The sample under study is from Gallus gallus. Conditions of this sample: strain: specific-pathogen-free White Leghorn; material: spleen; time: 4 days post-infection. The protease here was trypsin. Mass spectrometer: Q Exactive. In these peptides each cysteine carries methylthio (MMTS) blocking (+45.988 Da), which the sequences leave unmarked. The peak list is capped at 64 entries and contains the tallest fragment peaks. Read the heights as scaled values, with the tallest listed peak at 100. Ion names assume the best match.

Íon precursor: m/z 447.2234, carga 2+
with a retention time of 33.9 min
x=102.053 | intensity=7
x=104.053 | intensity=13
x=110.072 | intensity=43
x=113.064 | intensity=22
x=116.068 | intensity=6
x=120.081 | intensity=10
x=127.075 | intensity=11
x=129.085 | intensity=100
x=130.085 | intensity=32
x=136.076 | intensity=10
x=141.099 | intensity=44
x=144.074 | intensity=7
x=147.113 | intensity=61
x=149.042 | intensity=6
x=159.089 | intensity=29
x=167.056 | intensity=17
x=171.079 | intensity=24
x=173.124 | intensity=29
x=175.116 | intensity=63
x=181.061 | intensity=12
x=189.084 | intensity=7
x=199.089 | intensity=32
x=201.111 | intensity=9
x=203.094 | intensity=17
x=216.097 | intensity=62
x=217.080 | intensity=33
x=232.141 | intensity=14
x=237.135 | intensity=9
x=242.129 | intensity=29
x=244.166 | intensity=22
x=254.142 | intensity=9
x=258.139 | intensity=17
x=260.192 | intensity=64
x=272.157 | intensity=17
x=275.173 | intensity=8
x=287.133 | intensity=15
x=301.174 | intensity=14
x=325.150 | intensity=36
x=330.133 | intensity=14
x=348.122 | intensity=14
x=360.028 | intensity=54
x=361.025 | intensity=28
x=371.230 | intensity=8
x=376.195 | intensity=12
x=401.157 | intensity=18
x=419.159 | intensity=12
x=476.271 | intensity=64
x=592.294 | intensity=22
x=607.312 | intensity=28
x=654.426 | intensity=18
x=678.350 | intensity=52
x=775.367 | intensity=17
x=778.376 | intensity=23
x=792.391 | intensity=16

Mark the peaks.
104.053 immonium M
130.085 y1-NH3
147.113 y1
216.097 b2
260.192 y2
287.133 b3
348.122 int MSE
371.230 y3-H2O
419.159 int AMSE
476.271 y4
607.312 y5
678.350 y6
775.367 y7-NH3
792.391 y7

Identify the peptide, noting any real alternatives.
TNAMSEIK, probability 99%

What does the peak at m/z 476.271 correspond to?
Assignment for m/z 476.271: y4, i.e. the last 4 residues (SEIK), charge 1+.

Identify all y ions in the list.
y1, y2, y4, y5, y6 and y7.

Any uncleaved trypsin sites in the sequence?
Missed cleavages: none.

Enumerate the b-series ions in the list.
b2 and b3.